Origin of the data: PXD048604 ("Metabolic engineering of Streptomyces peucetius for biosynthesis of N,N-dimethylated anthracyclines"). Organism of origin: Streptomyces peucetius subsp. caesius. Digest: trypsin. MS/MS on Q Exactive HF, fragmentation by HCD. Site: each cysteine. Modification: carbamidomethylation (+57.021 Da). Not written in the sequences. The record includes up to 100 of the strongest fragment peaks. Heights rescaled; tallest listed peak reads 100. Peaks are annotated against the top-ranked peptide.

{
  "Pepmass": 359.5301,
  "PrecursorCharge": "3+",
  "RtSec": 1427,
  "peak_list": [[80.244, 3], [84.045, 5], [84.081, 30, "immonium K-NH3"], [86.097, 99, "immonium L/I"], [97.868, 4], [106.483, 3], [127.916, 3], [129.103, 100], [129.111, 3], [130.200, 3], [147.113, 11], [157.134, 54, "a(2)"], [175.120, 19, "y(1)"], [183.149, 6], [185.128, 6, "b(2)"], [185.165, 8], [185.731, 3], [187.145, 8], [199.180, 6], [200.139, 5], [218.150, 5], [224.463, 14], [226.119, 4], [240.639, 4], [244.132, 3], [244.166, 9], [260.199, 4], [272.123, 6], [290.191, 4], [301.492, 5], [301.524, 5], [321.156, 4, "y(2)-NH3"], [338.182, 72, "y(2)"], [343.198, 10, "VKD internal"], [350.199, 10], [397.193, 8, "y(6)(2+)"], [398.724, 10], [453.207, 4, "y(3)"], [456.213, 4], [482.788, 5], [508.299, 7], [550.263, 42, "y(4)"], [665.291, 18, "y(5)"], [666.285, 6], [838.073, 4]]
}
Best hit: ALVKDPDYR, confident, 99%
Formula: C48H77N13O15 | Theoretical neutral mass: 1075.5662 Da | Error: +2.1 ppm | Intensity explained: 57% | Species: Streptomyces peucetius | Measured neutral mass: 1075.568 Da